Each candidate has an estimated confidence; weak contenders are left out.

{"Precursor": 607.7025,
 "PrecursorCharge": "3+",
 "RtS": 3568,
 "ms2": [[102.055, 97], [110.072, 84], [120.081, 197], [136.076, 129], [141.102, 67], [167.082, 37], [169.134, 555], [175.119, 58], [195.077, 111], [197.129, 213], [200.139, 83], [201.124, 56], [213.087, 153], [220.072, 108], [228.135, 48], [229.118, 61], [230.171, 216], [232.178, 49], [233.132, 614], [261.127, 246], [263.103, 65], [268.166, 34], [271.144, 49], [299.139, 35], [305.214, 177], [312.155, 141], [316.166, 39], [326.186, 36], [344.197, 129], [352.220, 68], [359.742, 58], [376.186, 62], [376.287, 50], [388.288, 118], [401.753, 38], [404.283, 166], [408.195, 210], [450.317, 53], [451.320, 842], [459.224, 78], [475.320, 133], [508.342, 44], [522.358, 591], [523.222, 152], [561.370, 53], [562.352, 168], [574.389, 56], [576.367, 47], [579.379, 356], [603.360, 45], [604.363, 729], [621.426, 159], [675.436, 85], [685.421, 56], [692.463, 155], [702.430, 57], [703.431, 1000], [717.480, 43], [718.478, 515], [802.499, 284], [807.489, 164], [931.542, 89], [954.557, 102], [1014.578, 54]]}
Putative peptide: (tmtpro)-VAEVVETAPVAK(tmtpro)
Probability: 0.99
Chemical formula: C70[13C]14H143N15[15N]4O24 | Error: -2.6 ppm | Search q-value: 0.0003 | Precursor neutral mass: 1820.086 Da | Residues whose order the peaks leave open: T7-A8
Fragment matches:
mz,ion
102.055,immonium E
169.134,internal-PV-CO
197.129,internal-PV
201.124,internal-EV-CO
229.118,internal-EV
268.166,internal-APV
305.214,tag ion
359.742,y4(2+)
376.287,a1
404.283,b1
451.320,y1
475.320,b2
522.358,y2
576.367,a3
604.363,b3
621.426,y3
675.436,a4
685.421,b4-H2O
703.431,b4
718.478,y4
802.499,b5
931.542,b6
1014.578,b7-H2O

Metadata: The sample material stems from Arabidopsis thaliana. The sample: material: seedlings; medium: MS solid medium. Digest: trypsin. The peptide ions were fragmented by HCD; the mass spectrometer was Q Exactive HF.